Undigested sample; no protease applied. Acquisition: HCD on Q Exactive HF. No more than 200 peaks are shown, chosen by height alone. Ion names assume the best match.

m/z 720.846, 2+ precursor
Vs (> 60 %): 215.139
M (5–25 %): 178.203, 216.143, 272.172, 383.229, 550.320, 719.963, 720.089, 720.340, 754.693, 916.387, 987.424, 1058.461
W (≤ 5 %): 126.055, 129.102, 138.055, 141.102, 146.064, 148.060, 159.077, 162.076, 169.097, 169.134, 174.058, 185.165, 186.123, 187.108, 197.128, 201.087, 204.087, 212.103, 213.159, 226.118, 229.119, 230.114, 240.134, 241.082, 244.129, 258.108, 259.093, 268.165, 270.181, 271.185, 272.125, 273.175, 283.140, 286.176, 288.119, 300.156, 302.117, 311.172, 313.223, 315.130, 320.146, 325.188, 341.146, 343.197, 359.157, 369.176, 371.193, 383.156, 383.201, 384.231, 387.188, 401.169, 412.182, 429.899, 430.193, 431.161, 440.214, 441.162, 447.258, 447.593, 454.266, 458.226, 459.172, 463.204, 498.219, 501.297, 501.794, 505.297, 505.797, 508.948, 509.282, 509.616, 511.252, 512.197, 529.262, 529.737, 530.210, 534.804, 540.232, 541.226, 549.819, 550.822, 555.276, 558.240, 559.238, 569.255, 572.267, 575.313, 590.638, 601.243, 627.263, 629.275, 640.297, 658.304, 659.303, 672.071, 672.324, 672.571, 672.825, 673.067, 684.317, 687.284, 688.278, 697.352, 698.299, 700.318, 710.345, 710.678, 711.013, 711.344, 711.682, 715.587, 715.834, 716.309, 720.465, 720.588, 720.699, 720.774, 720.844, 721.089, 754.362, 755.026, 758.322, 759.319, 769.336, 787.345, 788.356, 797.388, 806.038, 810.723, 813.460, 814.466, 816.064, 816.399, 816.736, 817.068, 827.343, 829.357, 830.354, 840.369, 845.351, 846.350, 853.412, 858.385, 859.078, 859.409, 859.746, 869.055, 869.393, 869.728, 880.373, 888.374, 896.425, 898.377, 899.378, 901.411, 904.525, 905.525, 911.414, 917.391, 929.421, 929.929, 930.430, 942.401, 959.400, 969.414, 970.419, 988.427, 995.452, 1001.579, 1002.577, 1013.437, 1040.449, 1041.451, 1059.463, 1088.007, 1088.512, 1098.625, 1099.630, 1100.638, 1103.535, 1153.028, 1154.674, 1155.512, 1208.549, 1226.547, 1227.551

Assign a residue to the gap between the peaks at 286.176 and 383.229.
Measured gap 97.053 versus residue mass 97.053: a match to proline (P).

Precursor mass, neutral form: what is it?
The expression (m/z − 1.00728) × 2 evaluates to 1439.677 Da.

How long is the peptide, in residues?
Number of residues: 15.

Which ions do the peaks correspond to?
y2 +PV	215.14
y3 +A	286.18
y4 +P	383.23
y5 +A	454.27
b3 +AAS	230.11
b5 +AE	430.19
b6 +V	529.26
b7 +E	658.30
b8 +E	787.35
b9 +E	916.39
b10 +A	987.42
b11 +A	1058.46
b12 +P	1155.51
b13 +A	1226.55
y2-H2O	197.13
y3-H2O	268.17
b3-H2O	212.10
b4-H2O	283.14
b5-H2O	412.18
b6-H2O	511.25
b7-H2O	640.30
b8-H2O	769.34
b9-H2O	898.38
b10-H2O	969.41
b11-H2O	1040.45
b13-H2O	1208.55
precursor++	720.84
internal AP-CO	141.10
internal AS	159.08
internal AP	169.10
internal AE	201.09
internal EV	229.12
internal AAP	240.13
internal EE-H2O	241.08
internal EE	259.09
internal EAA	272.13
internal SAE	288.12
internal AEV	300.16
internal AAPA	311.17
internal ASAE	359.16
internal EAAP	369.18
internal SAEV	387.19
internal EEAA	401.17
internal EEEA	459.17
y2 M+1	216.14
y4 M+1	384.23
b7 M+1	659.30
b9-H2O M+1	899.38
b9 M+1	917.39
b10-H2O M+1	970.42
b10 M+1	988.43
b11-H2O M+1	1041.45
b11 M+1	1059.46
b13 M+1	1227.55

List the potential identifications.
1. AASAEVEEEAAPAPV [99%]

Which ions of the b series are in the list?
b3, b5, b6, b7, b8, b9, b10, b11, b12 and b13.

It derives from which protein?
Uncharacterized protein (PHYPA_025712, A0A2K1IQN4), residues 815 to 829 (not unique: other genes encoding it, 6).

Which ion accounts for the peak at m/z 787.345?
m/z 787.345: b8, the first 8 residues (AASAEVEE), charge 1+.

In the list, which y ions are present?
y2, y3, y4 and y5.